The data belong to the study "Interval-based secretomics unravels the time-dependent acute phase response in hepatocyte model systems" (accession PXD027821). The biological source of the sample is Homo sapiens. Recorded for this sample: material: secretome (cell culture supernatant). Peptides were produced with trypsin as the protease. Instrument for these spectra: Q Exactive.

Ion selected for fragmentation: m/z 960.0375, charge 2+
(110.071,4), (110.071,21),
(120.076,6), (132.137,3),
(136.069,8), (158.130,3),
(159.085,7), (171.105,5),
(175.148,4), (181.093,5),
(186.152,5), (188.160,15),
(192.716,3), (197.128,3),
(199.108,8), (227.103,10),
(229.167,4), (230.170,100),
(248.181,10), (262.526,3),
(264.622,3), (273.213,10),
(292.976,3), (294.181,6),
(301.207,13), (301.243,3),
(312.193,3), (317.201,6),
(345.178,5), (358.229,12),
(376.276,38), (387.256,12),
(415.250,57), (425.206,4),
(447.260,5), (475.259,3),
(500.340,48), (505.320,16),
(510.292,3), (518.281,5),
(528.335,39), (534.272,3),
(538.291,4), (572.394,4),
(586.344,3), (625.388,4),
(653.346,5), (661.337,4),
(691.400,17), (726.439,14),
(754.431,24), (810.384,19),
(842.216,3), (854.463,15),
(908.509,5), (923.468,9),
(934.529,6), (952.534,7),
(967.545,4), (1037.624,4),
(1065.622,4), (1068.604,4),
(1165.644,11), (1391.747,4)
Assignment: [TMT6plex]-AGGLPEPTLYWEK[TMT6plex] (firm, 99%)
Modified residues: a TMT 6/10/11-plex tag on the N-terminus and a TMT 6/10/11-plex tag on K13; Formula: C85[13C]8H141N17[15N]2O24; Source protein: Obscurin-like protein 1 (OBSL1, O75147); Precursor neutral mass: 1918.060 Da; Order not fixed by the main ion series: none
Assigned peaks:
y1 376.276
y2 505.320
y3 691.400
y4 854.463
y5 967.545
y6 1068.604
y7 1165.644
y9 1391.747
b1 301.207
b2 358.229
b3 415.250
b4 528.335
b5 625.388
b6 754.431
b8 952.534
b9 1065.622
b8-H2O 934.529
a1 273.213
a3 387.256
a4 500.340
a6 726.439
a9 1037.624
int(PT) 199.108
int(PE) 227.103
int(PTL-H2O) 294.181
int(PTL) 312.193
int(PEPT) 425.206
int(PTLY) 475.259
int(PEPTL) 538.291
int(PTLYW) 661.337
cleaved tag 230.170